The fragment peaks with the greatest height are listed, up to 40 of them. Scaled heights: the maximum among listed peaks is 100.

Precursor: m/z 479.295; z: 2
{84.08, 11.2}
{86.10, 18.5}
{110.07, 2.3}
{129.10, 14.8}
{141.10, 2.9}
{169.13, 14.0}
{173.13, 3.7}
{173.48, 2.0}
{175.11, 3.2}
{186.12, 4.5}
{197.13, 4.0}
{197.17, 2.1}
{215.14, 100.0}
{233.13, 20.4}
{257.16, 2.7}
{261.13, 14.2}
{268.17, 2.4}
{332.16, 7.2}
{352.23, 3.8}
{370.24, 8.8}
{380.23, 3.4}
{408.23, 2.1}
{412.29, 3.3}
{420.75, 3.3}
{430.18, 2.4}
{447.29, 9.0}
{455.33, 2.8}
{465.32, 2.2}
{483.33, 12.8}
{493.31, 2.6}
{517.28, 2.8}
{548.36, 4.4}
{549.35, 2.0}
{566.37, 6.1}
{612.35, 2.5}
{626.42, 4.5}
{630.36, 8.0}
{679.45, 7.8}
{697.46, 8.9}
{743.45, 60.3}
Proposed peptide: M(ox)LAGKLIPV (0.99)
Modifications: oxidation on M1 | Elemental formula: C44H80N10O11S | Theoretical neutral mass: 956.5729 Da | Explained intensity: 79% | Protein: U3 small nucleolar RNA-associated protein 18 homolog (UTP18, Q9Y5J1) | Position in protein: 325-333 | Organism: Homo sapiens | Observed mass: 956.575 Da | Order taken from the database: M1-L2, G4-K5
Matched peaks:
{84.08, 11.2} (imm K-NH3)
{86.10, 18.5} (imm L/I)
{110.07, 2.3} (?)
{129.10, 14.8} (?)
{141.10, 2.9} (?)
{169.13, 14.0} (?)
{173.13, 3.7} (?)
{173.48, 2.0} (?)
{175.11, 3.2} (?)
{186.12, 4.5} (internal GK)
{197.13, 4.0} (y2-H2O)
{197.17, 2.1} (?)
{215.14, 100.0} (y2)
{233.13, 20.4} (a2)
{257.16, 2.7} (internal AGK)
{261.13, 14.2} (b2)
{268.17, 2.4} (b3-CH4SO)
{332.16, 7.2} (b3)
{352.23, 3.8} (?)
{370.24, 8.8} (internal LAGK)
{380.23, 3.4} (?)
{408.23, 2.1} (?)
{412.29, 3.3} (internal GKLI)
{420.75, 3.3} (b8++)
{430.18, 2.4} (?)
{447.29, 9.0} (precursor-CH4SO++)
{455.33, 2.8} (?)
{465.32, 2.2} (?)
{483.33, 12.8} (?)
{493.31, 2.6} (?)
{517.28, 2.8} (b5)
{548.36, 4.4} (?)
{549.35, 2.0} (?)
{566.37, 6.1} (b6-CH4SO)
{612.35, 2.5} (b6-H2O)
{626.42, 4.5} (y6)
{630.36, 8.0} (b6)
{679.45, 7.8} (b7-CH4SO)
{697.46, 8.9} (y7)
{743.45, 60.3} (b7)

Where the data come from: The origin of the sample is Homo sapiens. Experimental condition: run type: fraction series; strain: SK-N-MC expressing HLA-A*02:01; material: cells; health: Ewing sarcoma; treatment: interferon gamma; dose: 100 IU/mL; time: 24 h; extract: HLA class I peptides (bb7.2 immunoprecipitation); fraction: 5. No protease digestion was performed before the peptides were measured. Acquired on Orbitrap Fusion with HCD.